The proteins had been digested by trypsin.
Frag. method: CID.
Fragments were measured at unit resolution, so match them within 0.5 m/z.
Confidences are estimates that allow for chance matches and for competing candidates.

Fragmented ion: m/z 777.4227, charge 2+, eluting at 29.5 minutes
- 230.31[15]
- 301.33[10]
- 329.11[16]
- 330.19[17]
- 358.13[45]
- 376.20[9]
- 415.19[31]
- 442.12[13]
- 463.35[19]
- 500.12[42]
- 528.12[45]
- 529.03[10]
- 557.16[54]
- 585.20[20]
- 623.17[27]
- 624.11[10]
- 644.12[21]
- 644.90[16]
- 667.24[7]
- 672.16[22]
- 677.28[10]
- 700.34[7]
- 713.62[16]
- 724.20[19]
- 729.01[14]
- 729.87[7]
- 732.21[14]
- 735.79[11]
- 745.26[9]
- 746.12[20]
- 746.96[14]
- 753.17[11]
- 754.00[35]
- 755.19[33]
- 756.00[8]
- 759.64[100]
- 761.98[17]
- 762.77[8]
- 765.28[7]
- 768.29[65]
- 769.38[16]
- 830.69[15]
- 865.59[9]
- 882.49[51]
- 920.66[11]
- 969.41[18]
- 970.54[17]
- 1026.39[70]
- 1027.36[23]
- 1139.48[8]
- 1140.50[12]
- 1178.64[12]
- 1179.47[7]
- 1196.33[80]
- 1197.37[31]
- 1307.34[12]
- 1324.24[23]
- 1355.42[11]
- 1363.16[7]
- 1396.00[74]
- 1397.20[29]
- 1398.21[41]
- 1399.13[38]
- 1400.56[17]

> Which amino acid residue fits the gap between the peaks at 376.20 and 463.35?
The interval measures 87.15 and matches serine (S), residue mass 87.03.

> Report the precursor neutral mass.
Neutral mass: 1552.831 Da; formula: (m/z − 1.00728) × 2.

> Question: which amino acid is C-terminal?
K = lysine.

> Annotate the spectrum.
y1 (376.20); y2 (463.35); y3 (623.17); y4 (724.20); y6 (882.49); y7 (969.41); y8 (1026.39); y9 (1139.48); y10 (1196.33); b1 (358.13); b2 (415.19); b3 (528.12); b4 (585.20); b5 (672.16); a1 (330.19); a3 (500.12); a4 (557.16); prec-H2O²⁺ (768.29); b3 iso1 (529.03); y3 iso1 (624.11); y8 iso1 (1027.36); y10 iso1 (1197.37)

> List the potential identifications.
[TMT6plex]-QGLGSGTTC[Carbamidomethyl]SK[TMT6plex]
Estimated probability: 0.99

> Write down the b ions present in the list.
b1, b2, b3, b4 and b5.

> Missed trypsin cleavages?
Zero missed sites.